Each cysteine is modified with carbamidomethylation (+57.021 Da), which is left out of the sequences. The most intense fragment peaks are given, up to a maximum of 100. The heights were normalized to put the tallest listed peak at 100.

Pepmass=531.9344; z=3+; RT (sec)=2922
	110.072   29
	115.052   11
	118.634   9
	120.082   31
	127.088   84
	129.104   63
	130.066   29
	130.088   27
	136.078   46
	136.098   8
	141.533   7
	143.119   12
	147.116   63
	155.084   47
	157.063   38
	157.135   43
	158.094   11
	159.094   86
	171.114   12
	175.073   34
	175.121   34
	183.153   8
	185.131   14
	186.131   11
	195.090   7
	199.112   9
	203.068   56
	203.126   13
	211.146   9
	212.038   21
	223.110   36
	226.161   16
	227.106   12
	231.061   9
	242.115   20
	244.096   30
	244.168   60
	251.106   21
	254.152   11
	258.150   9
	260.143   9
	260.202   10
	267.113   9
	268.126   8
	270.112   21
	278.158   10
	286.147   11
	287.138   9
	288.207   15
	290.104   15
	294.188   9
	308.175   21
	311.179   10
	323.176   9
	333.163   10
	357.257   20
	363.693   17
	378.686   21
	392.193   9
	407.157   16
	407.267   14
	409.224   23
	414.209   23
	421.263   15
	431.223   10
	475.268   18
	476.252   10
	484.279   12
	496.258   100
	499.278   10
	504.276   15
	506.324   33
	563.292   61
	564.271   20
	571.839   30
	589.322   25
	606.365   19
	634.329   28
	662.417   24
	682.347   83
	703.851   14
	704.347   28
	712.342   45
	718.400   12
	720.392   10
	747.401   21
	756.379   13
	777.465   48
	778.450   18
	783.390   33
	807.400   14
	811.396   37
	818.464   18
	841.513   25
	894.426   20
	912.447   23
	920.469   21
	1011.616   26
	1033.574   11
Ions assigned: {"y1 +R": 175.12, "y3 +FS": 409.22, "y4 +S": 496.26, "y6 +TW": 783.39, "y6++": 392.19, "y11++": 682.35, "b2 +DD": 231.06, "b6": 712.34, "b7 +V": 811.40, "b8 +T": 912.45, "y1-NH3": 158.09, "y5-NH3++": 333.16, "b8-H2O": 894.43, "a2": 203.07, "immonium F": 120.08, "immonium W": 159.09}
Ranked matches:
1. DDVRPEVTWSFSR (99%)
Calculated mass: 1592.7583 Da; Intensity explained: 26%; Protein match: Prostaglandin F2 receptor negative regulator (PTGFRN, Q9P2B2); Location: 307-319; Organism: Homo sapiens; Observed mass: 1592.781 Da; Specificity: one end was not made by the enzyme; Order not shown by the fragments: V3-E6, F11-S12

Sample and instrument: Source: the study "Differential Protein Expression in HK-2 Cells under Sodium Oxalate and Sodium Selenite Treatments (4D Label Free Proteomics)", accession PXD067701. The sample was sourced from Homo sapiens. Conditions of this sample: strain: HK-2; material: cells; treatment: sodium oxalate. Peptides were produced with trypsin as the protease. Acquired on Q Exactive with HCD.